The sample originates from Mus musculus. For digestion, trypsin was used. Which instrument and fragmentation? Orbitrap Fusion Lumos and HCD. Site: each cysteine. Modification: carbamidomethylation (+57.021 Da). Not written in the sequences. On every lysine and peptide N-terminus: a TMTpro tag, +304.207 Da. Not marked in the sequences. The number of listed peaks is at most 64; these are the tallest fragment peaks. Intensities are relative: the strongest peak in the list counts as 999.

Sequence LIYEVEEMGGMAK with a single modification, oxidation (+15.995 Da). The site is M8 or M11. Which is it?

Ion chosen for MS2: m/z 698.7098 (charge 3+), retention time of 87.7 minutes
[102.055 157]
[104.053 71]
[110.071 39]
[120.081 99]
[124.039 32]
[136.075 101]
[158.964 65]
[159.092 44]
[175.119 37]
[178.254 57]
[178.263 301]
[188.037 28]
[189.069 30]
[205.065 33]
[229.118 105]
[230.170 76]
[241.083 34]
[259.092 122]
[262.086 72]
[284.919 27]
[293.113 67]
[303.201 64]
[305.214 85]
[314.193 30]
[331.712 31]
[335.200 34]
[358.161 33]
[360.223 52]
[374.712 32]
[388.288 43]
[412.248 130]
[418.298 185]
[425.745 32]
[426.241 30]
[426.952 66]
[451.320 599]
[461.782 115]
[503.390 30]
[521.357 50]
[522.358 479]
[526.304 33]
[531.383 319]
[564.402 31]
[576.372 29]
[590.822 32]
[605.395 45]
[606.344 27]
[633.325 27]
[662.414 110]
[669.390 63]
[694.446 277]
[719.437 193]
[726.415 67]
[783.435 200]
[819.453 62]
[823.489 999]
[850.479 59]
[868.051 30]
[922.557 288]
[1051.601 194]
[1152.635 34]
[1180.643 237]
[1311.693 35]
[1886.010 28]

The modification must be on M11, not on M8, to fit y3 at 669.390, y4 at 726.415 and y5 at 783.435. The modification is assigned to M11: LIYEVEEMGGM[Oxidation]AK.

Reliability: very strong
What each peak is:
102.055 → immonium E
104.053 → immonium M
136.075 → immonium Y
189.069 → int(MG)
205.065 → int(GM[Oxidation])
229.118 → int(EV)
241.083 → int(EE-H2O)
259.092 → int(EE)
262.086 → int(GGM[Oxidation])
293.113 → int(YE)
303.201 → y3-CH4SO++
305.214 → tag ion
335.200 → y3++
358.161 → int(EVE)
418.298 → b1
451.320 → y1
503.390 → a2
522.358 → y2
531.383 → b2
605.395 → y3-CH4SO
662.414 → y4-CH4SO
669.390 → y3
694.446 → b3
719.437 → y5-CH4SO
726.415 → y4
783.435 → y5
823.489 → b4
850.479 → y6-CH4SO
922.557 → b5
1051.601 → b6
1180.643 → b7
1311.693 → b8